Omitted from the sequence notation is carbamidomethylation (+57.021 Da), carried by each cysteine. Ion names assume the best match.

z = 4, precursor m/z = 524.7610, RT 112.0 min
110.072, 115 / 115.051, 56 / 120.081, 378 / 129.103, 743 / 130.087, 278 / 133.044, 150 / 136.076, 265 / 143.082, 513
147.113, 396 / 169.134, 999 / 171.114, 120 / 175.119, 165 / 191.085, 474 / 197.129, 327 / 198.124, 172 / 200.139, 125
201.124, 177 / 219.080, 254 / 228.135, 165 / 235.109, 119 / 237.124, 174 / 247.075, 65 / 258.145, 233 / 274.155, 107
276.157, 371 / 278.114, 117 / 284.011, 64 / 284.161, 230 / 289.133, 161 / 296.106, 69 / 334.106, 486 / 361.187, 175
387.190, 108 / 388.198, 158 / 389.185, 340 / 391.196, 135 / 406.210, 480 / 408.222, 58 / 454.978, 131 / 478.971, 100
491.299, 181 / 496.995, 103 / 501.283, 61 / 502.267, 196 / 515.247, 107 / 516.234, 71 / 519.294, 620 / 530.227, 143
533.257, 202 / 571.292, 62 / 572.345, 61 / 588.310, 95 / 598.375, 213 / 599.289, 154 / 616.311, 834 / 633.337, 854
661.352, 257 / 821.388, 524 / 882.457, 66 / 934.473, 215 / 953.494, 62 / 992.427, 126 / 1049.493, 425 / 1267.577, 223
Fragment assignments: {"169.134": "int PV-28", "633.337": "b5", "616.311": "b5-17", "129.103": "y1-18", "519.294": "b4", "821.388": "y6", "334.106": "int SMD", "406.210": "b3", "191.085": "int SM-28", "1049.493": "y8", "147.113": "y1", "276.157": "y2", "389.185": "b3-17", "197.129": "int PV", "130.087": "y1-17", "136.076": "immonium Y", "661.352": "y5", "219.080": "int SM", "258.145": "y2-18", "284.161": "int PVS", "1267.577": "y10", "934.473": "y7", "533.257": "y4", "502.267": "b4-17", "491.299": "a4", "228.135": "int NI", "289.133": "int CK", "388.198": "b3-18", "133.044": "immonium C(cam)", "530.227": "int PVSMD", "391.196": "int YNI", "200.139": "int NI-28", "278.114": "int YN", "387.190": "y3-18", "515.247": "y4-18", "274.155": "b2-18", "516.234": "y4-17", "247.075": "int MD", "501.283": "b4-18"}
Top candidate: KYNINPVSMDICKQEEK (0.99)
Formula: C89H146N24O30S2
Error: +3.4 ppm
Bond coverage: 11 of 16
Source protein: Alpha-aminoadipic semialdehyde synthase, mitochondrial (AASS, Q9UDR5)
Protein's organism: Homo sapiens
Order not shown by the fragments: K1-N3, P6-V7, S8-M9, Q14-E15

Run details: Organism(s): Homo sapiens. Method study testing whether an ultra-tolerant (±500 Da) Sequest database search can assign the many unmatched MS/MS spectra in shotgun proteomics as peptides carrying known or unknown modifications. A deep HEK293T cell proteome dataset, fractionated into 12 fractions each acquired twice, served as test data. The sample: strain: HEK293T; material: cells; method: Q Exactive, data-dependent MS/MS. Proteins were proteolysed with trypsin. Fragmentation = HCD.